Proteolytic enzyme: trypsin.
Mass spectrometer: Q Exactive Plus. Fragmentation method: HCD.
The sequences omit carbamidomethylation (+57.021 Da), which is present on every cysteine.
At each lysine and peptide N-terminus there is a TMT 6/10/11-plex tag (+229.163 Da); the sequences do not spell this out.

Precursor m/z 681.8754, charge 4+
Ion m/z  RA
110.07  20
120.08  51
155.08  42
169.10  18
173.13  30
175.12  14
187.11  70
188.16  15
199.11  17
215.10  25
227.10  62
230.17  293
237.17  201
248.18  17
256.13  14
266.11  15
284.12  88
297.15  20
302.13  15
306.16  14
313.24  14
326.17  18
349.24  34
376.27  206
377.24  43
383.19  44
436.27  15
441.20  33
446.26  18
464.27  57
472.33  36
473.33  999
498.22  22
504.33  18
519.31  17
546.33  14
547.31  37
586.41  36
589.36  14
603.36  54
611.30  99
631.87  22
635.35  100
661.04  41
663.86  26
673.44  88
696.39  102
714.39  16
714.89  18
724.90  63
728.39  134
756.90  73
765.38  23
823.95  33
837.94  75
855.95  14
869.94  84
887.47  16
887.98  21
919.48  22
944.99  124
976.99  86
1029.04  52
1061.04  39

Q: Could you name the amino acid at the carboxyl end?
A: Lysine, symbol K.

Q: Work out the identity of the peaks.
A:
  376.27 y1
  473.33 y2
  237.17 y2^2
  586.41 y3
  673.44 y4
  377.24 b1
  464.27 b2
  611.30 b3
  765.38 b5
  635.35 b7^2
  663.86 b8^2
  728.39 b9^2
  756.90 b10^2
  869.94 b12^2
  919.48 b13^2
  976.99 b14^2
  446.26 b2-H2O
  547.31 b3-CH4SO
  1061.04 b16-H2O^2
  349.24 a1
  436.27 a2
  155.08 int. PG
  169.10 int. VS-H2O
  187.11 int. VS
  199.11 int. PE-CO
  215.10 int. VD
  227.10 int. PE
  266.11 int. EGP-H2O
  284.12 int. EGP
  302.13 int. DVS
  326.17 int. PEV
  383.19 int. GPEV
  441.20 int. PEVD
  120.08 Imm-F
  230.17 whole tag

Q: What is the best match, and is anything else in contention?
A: FSM[+15.9949]PGFKGEGPEVDVSLPK
Confidence in the match: firm, 99%

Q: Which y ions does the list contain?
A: y1, y2, y3 and y4.

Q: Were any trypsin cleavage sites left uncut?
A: The number of missed sites is 1: after K7.